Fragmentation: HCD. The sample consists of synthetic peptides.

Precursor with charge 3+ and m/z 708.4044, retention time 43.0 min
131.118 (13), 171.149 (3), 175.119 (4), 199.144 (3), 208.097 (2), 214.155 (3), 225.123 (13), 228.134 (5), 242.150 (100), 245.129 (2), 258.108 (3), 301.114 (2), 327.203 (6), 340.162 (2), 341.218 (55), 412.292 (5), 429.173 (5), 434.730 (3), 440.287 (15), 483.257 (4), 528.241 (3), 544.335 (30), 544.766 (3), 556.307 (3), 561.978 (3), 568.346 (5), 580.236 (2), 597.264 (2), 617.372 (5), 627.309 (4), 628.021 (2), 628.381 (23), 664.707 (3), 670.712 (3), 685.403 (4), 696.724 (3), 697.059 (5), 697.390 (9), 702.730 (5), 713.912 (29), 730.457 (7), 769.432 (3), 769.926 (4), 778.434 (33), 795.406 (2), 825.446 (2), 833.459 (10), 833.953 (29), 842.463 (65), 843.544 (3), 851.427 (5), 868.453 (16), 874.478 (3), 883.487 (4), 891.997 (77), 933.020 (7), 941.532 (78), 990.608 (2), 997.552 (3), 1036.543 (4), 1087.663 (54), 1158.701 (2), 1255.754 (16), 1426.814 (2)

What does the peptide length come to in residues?
The peptide has 19 residues.

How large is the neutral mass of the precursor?
Subtract 1.00728 from the m/z and multiply the result by 3: 2122.191 Da.

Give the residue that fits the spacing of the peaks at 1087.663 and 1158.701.
Here the gap is 71.038, a match for alanine (A) with its residue mass of 71.037.

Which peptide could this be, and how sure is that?
LQVVQEGNPAPFIINTVKR (very strong)

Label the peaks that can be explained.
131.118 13 ?
171.149 3 int VV-CO
175.119 4 y1+
199.144 3 int VV
208.097 2 ?
214.155 3 a2+
225.123 13 b2-NH3+
228.134 5 int QV
242.150 100 b2+
245.129 2 int PF
258.108 3 int QE
301.114 2 int EGN
327.203 6 int QVV
340.162 2 int GNPA
341.218 55 b3+
412.292 5 a4+
429.173 5 int QEGN
434.730 3 ?
440.287 15 b4+
483.257 4 ?
528.241 3 ?
544.335 30 y9++
544.766 3 ?
556.307 3 ?
561.978 3 ?
568.346 5 b5+
580.236 2 ?
597.264 2 ?
617.372 5 y5+
627.309 4 ?
628.021 2 y17+++
628.381 23 y11++
664.707 3 ?
670.712 3 y18+++
685.403 4 y12++
696.724 3 ?
697.059 5 ?
697.390 9 b6+
702.730 5 parent-NH3+++
713.912 29 y13++
730.457 7 y6+
769.432 3 y14-H2O++
769.926 4 y14-NH3++
778.434 33 y14++
795.406 2 ?
825.446 2 ?
833.459 10 y15-H2O++
833.953 29 y15-NH3++
842.463 65 y15++
843.544 3 y7+
851.427 5 b8-NH3+
868.453 16 b8+
874.478 3 ?
883.487 4 y16-NH3++
891.997 77 y16++
933.020 7 y17-NH3++
941.532 78 y17++
990.608 2 y8+
997.552 3 ?
1036.543 4 b10+
1087.663 54 y9+
1158.701 2 y10+
1255.754 16 y11+
1426.814 2 y13+